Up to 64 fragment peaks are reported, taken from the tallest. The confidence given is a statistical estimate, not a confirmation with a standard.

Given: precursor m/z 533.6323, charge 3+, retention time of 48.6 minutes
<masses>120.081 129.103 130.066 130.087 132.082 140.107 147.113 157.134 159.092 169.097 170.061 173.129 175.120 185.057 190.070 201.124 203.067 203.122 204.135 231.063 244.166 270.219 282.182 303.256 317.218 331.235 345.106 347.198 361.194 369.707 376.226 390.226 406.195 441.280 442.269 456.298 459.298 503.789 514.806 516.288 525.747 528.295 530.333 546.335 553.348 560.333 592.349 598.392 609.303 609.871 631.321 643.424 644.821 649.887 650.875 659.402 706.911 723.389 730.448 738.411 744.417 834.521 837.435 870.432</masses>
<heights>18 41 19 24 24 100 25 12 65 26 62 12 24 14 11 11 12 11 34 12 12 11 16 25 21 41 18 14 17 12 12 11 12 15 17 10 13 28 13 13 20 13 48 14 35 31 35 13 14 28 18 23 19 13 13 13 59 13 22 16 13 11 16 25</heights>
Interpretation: WNRPK(prop)MSLAQK(prop)K, fairly high
PTMs: propionylation on K5 and propionylation on K11
Formula: C72H119N21O18S
Calculated monoisotopic mass: 1597.8763 Da
Mass error: -0.7 ppm
Matched intensity: 32%
Protein: Large ribosomal subunit protein uL18 (RPL5, P46777)
Observed mass: 1597.875 Da
Residues whose order the peaks leave open: R3-K5
Peak identities:
129.103	y1-H2O
130.087	y1-NH3
147.113	y1
159.092	immonium W
331.235	y2
361.194	b5-NH3(2+)
369.707	b5(2+)
442.269	y3-NH3
459.298	y3
516.288	K(prop)MSL internal
530.333	y4
643.424	y5
649.887	y10(2+)
706.911	y11(2+)
730.448	y6
738.411	b5

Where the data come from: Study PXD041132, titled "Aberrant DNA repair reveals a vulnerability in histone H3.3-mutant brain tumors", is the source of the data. Sampled organism(s): Homo sapiens. Experimental condition: strain: U2OS; material: cells (histone gel bands from total extract). The digesting enzyme was trypsin. Fragmentation was carried out by HCD, with Q Exactive HF as the instrument.